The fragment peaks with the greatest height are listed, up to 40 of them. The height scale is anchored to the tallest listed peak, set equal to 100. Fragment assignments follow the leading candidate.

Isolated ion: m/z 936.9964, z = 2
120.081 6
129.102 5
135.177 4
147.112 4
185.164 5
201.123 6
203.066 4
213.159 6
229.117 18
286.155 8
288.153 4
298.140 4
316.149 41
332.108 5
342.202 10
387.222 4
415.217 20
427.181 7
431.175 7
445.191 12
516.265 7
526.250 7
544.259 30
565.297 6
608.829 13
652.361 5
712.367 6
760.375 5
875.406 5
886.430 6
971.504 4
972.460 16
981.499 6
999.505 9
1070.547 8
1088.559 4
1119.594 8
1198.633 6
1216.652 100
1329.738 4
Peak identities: 147.112 [y1 +K], 652.361 [y6], 1119.594 [y10], 1216.652 [y11 +P], 608.829 [y11^2], 1329.738 [y12 +I], 203.066 [b2 +SD], 316.149 [b3 +I], 415.217 [b4 +V], 544.259 [b5 +E], 129.102 [y1-H2O], 201.123 [y2-NH3], 1198.633 [y11-H2O], 298.140 [b3-H2O], 526.250 [b5-H2O], 288.153 [a3], 387.222 [a4], 516.265 [a5], 185.164 [IV-CO internal], 213.159 [IV internal], 229.117 [DI internal], 342.202 [IVE internal], 565.297 [PPELQ internal], 712.367 [PPELQF internal], 120.081 [immonium F]
ID: SDIVEIPPELQFSSIAK
Confidence in the match: 0.99
Modified residues: none; Error: -5.2 ppm; Explained intensity: 76%; Bond coverage: 8 of 16; Organism: Mus musculus; Measured neutral mass: 1871.978 Da; Order not shown by the fragments: S1-D2, P8-Q11, F12-A16

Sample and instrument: Sample organism: Mus musculus. The sample: material: male germ cells; fraction: fraction 2. The digest was prepared with trypsin. The instrument was Q Exactive HF, and the fragmentation method was HCD.